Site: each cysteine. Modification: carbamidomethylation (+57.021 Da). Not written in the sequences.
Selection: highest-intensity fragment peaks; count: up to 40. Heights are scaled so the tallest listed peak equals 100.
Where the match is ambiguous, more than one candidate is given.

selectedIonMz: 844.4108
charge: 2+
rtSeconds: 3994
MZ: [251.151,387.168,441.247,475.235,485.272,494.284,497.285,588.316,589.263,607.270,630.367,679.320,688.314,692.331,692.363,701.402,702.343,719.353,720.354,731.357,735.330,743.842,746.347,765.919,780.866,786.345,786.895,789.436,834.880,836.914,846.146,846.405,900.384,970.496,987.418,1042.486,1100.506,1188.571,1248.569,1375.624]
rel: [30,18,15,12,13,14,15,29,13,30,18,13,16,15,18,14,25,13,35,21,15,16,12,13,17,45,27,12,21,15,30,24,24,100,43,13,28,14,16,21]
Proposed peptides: {"IAQQFLSNADDYFR": "90%"}
Mods: none
Theoretical neutral mass: 1686.8002 Da
Explained intensity: 31%
Bonds covered: 6 of 13
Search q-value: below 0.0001
Observed mass: 1686.807 Da
Stretches of unproven order: I1-Q3, A9-R14
Peak annotations: 786.35 -> y6, 900.38 -> y7, 987.42 -> y8, 1100.51 -> y9, 1375.62 -> y11, 688.31 -> y11++, 441.25 -> b4, 588.32 -> b5, 701.40 -> b6, 679.32 -> y11-H2O++, 743.84 -> y12-NH3++, 475.24 -> int(AQQF)

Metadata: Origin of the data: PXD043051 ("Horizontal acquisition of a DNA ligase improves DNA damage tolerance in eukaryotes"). Organism of origin: Adineta vaga. Recorded for this sample: material: whole animal soluble protein extract. Proteins were subjected to digestion with trypsin. Instrument | timsTOF Pro.